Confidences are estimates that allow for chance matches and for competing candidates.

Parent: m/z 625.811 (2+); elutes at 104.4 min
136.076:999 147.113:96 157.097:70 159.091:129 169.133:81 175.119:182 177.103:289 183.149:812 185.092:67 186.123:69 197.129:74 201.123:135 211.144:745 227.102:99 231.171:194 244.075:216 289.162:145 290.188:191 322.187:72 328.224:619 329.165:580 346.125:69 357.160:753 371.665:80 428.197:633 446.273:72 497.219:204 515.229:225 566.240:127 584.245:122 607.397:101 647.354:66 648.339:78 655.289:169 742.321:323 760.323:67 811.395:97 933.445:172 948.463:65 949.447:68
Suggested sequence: [Delta:H(2)C(2)]-C[Carbamidomethyl]GIASSASYPLV
How sure: 0.90
Modifications: an acetaldehyde adduct on the N-terminus and carbamidomethylation on C1 | Matched intensity: 71% | Order not fixed by the main ion series: C1-G2, S6-S8, L11-V12
What each peak is: {"136.076": "immonium Y", "183.149": "int PL-CO", "357.160": "b_3", "211.144": "int PL", "428.197": "b_4", "328.224": "y_3", "329.165": "a_3", "742.321": "b_8-H2O", "515.229": "b_5", "244.075": "b_2", "497.219": "b_5-H2O", "231.171": "y_2", "655.289": "b_7-H2O", "584.245": "b_6-H2O", "760.323": "b_8"}

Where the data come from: The sample analysed here came from Bombyx mori. Proteins were proteolysed with trypsin. Precursors were fragmented using HCD; instrument: Orbitrap Exploris 480.